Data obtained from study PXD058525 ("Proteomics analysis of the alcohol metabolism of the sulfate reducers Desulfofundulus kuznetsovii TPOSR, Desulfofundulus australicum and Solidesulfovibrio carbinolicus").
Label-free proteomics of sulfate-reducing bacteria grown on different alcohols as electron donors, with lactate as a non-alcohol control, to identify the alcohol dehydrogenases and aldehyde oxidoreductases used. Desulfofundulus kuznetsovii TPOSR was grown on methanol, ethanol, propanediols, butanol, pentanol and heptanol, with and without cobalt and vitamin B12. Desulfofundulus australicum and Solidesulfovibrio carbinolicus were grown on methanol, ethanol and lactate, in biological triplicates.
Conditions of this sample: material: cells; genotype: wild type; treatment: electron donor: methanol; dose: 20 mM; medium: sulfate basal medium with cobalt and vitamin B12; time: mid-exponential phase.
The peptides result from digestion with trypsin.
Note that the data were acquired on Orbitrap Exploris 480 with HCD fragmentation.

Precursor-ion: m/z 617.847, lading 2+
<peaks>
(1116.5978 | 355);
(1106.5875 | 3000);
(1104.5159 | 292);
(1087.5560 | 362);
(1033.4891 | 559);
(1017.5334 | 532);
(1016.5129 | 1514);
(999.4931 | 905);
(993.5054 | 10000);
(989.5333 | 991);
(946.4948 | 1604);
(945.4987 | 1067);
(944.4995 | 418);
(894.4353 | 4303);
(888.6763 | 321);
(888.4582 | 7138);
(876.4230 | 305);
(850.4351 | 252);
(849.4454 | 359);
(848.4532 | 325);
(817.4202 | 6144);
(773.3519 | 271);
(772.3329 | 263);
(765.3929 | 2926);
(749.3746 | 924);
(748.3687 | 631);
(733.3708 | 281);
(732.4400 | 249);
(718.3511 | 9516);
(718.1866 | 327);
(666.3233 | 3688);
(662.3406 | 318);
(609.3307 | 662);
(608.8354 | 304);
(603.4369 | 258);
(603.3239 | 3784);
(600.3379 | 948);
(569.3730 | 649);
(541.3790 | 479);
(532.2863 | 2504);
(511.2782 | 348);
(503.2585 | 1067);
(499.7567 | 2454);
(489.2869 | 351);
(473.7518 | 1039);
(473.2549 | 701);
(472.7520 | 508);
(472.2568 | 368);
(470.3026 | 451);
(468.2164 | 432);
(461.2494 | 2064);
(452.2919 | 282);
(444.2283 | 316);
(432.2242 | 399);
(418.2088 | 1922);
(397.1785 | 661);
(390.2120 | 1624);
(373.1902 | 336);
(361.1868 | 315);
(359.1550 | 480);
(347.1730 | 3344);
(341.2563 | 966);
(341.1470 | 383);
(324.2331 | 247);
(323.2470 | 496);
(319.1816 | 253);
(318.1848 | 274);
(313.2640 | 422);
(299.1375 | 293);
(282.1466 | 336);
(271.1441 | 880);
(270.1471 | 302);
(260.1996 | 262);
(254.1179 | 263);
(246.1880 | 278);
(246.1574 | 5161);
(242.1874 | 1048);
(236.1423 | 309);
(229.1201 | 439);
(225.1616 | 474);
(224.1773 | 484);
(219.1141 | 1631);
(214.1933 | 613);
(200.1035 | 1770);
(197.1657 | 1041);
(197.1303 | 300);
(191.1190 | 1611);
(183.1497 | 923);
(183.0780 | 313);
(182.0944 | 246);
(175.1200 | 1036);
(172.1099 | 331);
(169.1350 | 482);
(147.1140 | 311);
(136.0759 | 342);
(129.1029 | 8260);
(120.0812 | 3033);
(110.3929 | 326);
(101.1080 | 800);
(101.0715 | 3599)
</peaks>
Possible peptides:
* KIVEVYAADAR	near certain, 99%
PTMs: none | Molecular formula: C55H91N15O17 | Calculated monoisotopic mass: 1233.6717 Da | Bond coverage: 10 of 10 | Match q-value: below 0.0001 | Protein match: Dissimilatory sulfite reductase beta subunit (SAMN02745218_01407, A0A1M4YPK9) | Location: 322-332 | Neutral mass: 1233.679 Da | Order taken from the database: none
Fragment annotation:
- 101.11: a1
- 136.08: Imm-Y
- 175.12: y1
- 214.19: a2
- 224.18: b2-18
- 225.16: b2-17
- 242.19: b2
- 246.16: y2
- 313.26: a3
- 323.25: b3-18
- 324.23: b3-17
- 341.26: b3
- 361.19: y3
- 432.22: y4
- 452.29: b4-18
- 470.30: b4
- 503.26: y5
- 569.37: b5
- 608.84: parent-18^2+
- 609.33: parent-17^2+
- 666.32: y6
- 732.44: b6
- 748.37: y7-17
- 765.39: y7
- 876.42: y8-18
- 894.44: y8
- 989.53: b9
- 993.51: y9
- 1106.59: y10